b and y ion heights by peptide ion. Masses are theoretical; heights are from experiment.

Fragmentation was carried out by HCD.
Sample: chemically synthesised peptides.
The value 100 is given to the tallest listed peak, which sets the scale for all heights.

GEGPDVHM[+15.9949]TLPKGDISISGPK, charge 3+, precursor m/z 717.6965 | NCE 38
147.113|11 y1
187.071|43 b2
244.093|11 b3
244.166|38 y2
301.187|42 y3
388.219|64 y4
501.285|26 y10++
549.811|32 y11++
588.335|39 y6
606.353|8 y12++
692.300|3 b7
701.419|36 y7
730.395|9 y14++
798.924|12 y15++
816.446|22 y8
873.468|100 y9
940.383|6 b9
983.009|3 y19++
1001.563|28 y10
1053.467|2 b10
1098.615|86 y11
1211.699|8 y12
1312.747|11 y13

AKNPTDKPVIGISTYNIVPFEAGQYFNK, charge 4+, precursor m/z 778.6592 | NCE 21
200.139|5 b2
261.156|3 y2
408.224|3 y3
567.305|17 b16+++
571.287|3 y4
600.788|100 y10++
605.000|20 b17+++
617.861|3 b12++
627.310|2 b6
638.023|13 b18+++
650.322|8 y11++
661.377|3 b13++
711.901|5 b14++
755.405|2 b7
756.367|12 y6
793.433|10 b15++
827.405|7 y7
850.454|93 b16++
906.996|88 b17++
956.531|68 b18++
1103.516|3 y9
1200.568|90 y10
1299.637|3 y11

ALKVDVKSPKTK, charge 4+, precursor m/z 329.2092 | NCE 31
147.113|100 y1
185.128|18 b2
230.150|18 y6+++
237.158|11 y4++
248.160|37 y2
263.173|43 y7+++
280.674|15 y5++
344.721|37 y6++
376.255|14 y3
394.255|12 y7++
412.292|9 b4
414.931|11 y11+++
451.769|24 y8++
473.308|67 y4
501.303|30 y9++
527.319|21 b5
560.340|73 y5
565.351|27 y10++
688.435|18 y6

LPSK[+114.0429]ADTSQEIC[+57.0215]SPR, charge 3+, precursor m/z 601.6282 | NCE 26
175.119|12 y1
211.144|8 b2
260.121|9 y4++
272.172|9 y2
316.663|15 y5++
359.204|32 y3
414.217|5 b7++
445.213|12 y7++
457.733|5 b8++
519.234|100 y4
521.762|15 b9++
586.283|37 b10++
632.318|66 y5
642.825|7 b11++
726.378|8 b6
761.361|69 y6
796.870|9 y13++
845.397|22 y14++
889.420|23 y7
914.458|23 b8
976.452|8 y8
1042.516|5 b9
1171.559|17 b10

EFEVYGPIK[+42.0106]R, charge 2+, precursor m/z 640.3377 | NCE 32
175.119|7 y1
277.118|20 b2
306.695|2 y5++
345.224|4 y2
388.227|4 y6++
406.161|27 b3
505.229|4 b4
555.361|25 y4
612.383|87 y5
775.446|100 y6
874.515|28 y7
1003.557|18 y8

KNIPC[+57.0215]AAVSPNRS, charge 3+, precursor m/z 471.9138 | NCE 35
106.050|9 y1
237.127|27 y4++
243.145|3 b2
262.151|3 y2
280.643|10 y5++
307.160|9 b5++
330.177|1 y6++
342.679|6 b6++
356.229|20 b3
376.194|8 y3
378.197|3 b7++
453.282|5 b4
471.247|4 b9++
473.247|78 y4
529.756|2 y10++
560.279|100 y5
613.313|18 b5
659.347|55 y6
684.350|33 b6
730.384|15 y7
755.387|31 b7
801.421|8 y8
854.455|4 b8
961.452|1 y9

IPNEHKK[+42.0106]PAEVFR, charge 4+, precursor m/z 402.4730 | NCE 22
322.187|4 y2
353.198|1 b9+++
359.698|3 y6++
396.212|1 b10+++
421.256|5 y3
466.249|3 y11+++
498.600|100 y12+++
508.798|1 y8++
550.298|3 y4
577.327|1 y9++
593.814|3 b10++
641.849|1 y10++
698.870|2 y11++
718.388|3 y6
719.383|1 b6

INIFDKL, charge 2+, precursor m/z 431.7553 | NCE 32
132.102|60 y1
228.134|100 b2
260.197|48 y2
375.224|49 y3
522.292|58 y4
635.376|30 y5
731.409|7 b6
749.419|30 y6

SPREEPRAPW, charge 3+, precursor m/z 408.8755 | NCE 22
205.097|3 y1
235.622|1 b4++
300.143|16 b5++
302.150|10 y2
313.674|9 y5++
373.187|3 y3
426.720|14 b7++
462.238|100 b8++
470.236|3 b4
510.765|15 b9++
520.767|6 y8++
569.294|17 y9++
599.278|15 b5
626.341|24 y5

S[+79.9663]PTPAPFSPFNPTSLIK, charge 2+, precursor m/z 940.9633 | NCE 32
147.113|10 y1
260.197|12 y2
265.058|43 b2
366.106|27 b3
373.281|7 y3
460.313|9 y4
463.159|4 b4
508.792|5 y9++
534.196|18 b5
552.308|8 y10++
561.361|3 y5
658.413|47 y6
674.369|84 y12++
709.888|12 y13++
758.414|40 y14++
772.456|15 y7
778.317|2 b7
808.938|7 y15++
919.525|5 y8
1016.578|76 y9
1103.609|47 y10
1223.513|2 b11
1250.678|13 y11
1347.731|100 y12
1418.768|12 y13
1515.821|33 y14
1616.868|1 y15

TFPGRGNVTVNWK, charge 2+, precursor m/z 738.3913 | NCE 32
147.113|52 y1
249.123|22 b2
333.192|59 y2
447.235|49 y3
546.303|12 y4
614.333|93 y11++
647.351|12 y5
665.339|6 b12++
687.867|15 y12++
730.363|23 b7
829.432|14 b8
930.479|29 b9
1029.548|45 b10
1143.591|100 b11
1227.659|43 y11
1329.670|7 b12

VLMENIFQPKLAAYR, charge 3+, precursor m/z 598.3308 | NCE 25
213.160|25 b2
344.200|2 b3
409.748|3 y7++
473.777|1 y8++
480.257|1 y4
547.311|11 y9++
593.341|2 y5
603.853|6 y10++
660.875|21 y11++
725.396|32 y12++
790.916|100 y13++
818.488|9 y7
847.458|17 y14++
946.547|2 y8
1093.615|3 y9

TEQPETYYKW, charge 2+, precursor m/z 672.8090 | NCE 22
205.097|10 y1
231.098|36 b2
333.192|15 y2
359.156|42 b3
493.735|5 y7++
496.255|9 y3
557.764|26 y8++
585.251|3 b5
622.285|2 y9++
659.319|6 y4
686.299|3 b6
760.366|6 y5
849.362|4 b7
889.409|3 y6
986.462|100 y7
1012.426|9 b8
1114.520|20 y8
1140.521|4 b9